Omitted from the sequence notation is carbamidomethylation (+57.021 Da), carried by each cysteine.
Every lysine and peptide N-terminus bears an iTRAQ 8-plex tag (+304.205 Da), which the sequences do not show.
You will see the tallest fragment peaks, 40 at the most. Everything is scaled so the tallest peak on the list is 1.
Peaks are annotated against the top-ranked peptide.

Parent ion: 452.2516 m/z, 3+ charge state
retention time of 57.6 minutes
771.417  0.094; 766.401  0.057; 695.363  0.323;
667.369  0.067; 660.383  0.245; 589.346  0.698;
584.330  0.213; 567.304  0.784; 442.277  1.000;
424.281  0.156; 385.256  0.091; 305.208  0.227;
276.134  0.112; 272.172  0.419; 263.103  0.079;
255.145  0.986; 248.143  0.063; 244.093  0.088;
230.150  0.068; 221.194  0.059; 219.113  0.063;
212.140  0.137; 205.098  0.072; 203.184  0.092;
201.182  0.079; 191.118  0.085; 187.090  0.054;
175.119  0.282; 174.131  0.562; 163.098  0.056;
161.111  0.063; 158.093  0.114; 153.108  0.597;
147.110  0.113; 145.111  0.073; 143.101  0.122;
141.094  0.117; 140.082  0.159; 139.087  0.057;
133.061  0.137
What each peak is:
ion	m/z
y1 +R	175.119
y2 +P	272.172
y3 +L	385.256
y4 +G	442.277
y5 +F	589.346
y6 +A	660.383
b2 +FD	567.304
b3 +Q	695.363
b4 +A	766.401
y1-NH3	158.093
y2-NH3	255.145
y7-NH3	771.417
a3	667.369
int AF-CO	191.118
int FG	205.098
int AF	219.113
int DQ	244.093
int AFG	276.134
Sequences that fit:
  FDQAFGLPR | firm
Modifications: only the fixed ones
Molecular formula: C56[13C]7H95N16[15N]O16
Error: -1.3 ppm
Backbone bonds with an ion: 7 of 8
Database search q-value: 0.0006
Neutral mass: 1353.733 Da
Termini: one end was not made by the enzyme
Order not shown by the fragments: F1-D2

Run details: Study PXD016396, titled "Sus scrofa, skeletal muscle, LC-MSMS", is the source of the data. Sample from Sus scrofa domesticus. Experimental condition: run type: fraction series; strain: Duroc x Landrace x Large White crossbred; material: longissimus dorsi skeletal muscle; multiplexed diets: control (1.31% lysine), lysine deficiency (0.83% lysine), lysine rescue, pooled reference; fraction: 8. Digested with trypsin. Instrument: Orbitrap Fusion, HCD.